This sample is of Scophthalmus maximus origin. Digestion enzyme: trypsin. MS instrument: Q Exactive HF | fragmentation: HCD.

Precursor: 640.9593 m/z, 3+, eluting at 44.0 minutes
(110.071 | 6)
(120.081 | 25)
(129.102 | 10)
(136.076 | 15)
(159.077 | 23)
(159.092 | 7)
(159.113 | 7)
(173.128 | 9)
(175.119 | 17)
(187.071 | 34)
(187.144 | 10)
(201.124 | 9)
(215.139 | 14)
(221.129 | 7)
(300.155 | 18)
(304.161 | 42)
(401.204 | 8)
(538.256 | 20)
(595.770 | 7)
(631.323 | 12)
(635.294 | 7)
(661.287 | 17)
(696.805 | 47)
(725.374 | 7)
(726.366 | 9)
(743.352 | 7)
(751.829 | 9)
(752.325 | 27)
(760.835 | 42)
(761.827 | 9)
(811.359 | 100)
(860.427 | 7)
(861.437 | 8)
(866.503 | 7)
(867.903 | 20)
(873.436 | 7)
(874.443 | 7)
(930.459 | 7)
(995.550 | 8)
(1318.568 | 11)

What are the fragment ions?
y1+	175.12
y2+	304.16
y8++	538.26
y9++	595.77
y10++	661.29
y11++	696.81
y12++	760.84
y13++	811.36
y14++	867.90
b2+	187.07
b3+	300.16
b4+	401.20
y12-NH3++	752.33
a2+	159.08
internal-LT-CO	187.14
internal-LT	215.14

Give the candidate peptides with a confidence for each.
#1 DALTQAMDEELERDER [0.99]